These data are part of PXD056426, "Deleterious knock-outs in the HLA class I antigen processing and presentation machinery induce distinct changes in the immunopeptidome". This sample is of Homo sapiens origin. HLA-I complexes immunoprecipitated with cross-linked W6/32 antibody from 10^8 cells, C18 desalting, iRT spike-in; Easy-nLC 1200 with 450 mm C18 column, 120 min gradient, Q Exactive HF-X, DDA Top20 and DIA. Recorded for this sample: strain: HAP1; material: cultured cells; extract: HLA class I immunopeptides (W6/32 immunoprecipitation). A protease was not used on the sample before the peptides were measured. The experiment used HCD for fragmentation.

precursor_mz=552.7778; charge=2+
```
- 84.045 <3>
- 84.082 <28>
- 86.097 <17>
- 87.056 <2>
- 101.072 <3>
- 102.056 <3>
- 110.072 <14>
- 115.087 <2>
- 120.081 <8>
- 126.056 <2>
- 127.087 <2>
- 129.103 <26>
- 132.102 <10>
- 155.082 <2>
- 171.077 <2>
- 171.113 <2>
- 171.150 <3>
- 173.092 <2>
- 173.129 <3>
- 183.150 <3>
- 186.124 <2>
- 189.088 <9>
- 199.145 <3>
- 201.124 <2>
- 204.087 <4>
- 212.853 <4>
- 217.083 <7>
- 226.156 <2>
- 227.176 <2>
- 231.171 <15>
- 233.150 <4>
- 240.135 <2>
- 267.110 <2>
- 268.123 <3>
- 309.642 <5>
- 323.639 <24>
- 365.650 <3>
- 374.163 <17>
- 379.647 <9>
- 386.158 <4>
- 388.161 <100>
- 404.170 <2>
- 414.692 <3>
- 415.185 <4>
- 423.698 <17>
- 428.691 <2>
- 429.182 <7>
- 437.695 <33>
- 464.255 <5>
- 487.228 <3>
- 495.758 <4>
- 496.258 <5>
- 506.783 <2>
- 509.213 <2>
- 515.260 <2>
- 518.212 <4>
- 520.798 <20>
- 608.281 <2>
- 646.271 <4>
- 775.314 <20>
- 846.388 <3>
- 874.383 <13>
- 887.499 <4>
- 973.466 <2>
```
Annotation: 132.102: y1+; 231.171: y2+; 267.110: b2+; 404.170: b3+; 518.212: b4+; 646.271: b5+; 323.639: b5++; 775.314: b6+; 388.161: b6++; 874.383: b7+; 437.695: b7++; 487.228: b8++; 386.158: b3-H2O+; 379.647: b6-NH3++; 428.691: b7-H2O++; 429.182: b7-NH3++; 846.388: a7+; 171.150: int VV-CO; 199.145: int VV; 509.213: int EHNQ; 84.045: immonium E-H2O; 86.097: immonium L/I; 87.056: immonium N; 101.072: immonium Q; 102.056: immonium E; 110.072: immonium H
Best match: HEHNQEVVL - confident
Modifications: none
Formula: C47H73N15O16
Theoretical neutral mass: 1103.5360 Da
Error: +4.6 ppm
Protein: G kinase-anchoring protein 1 (GKAP1, Q5VSY0)
Location: 242-250
Order taken from the database: H1-E2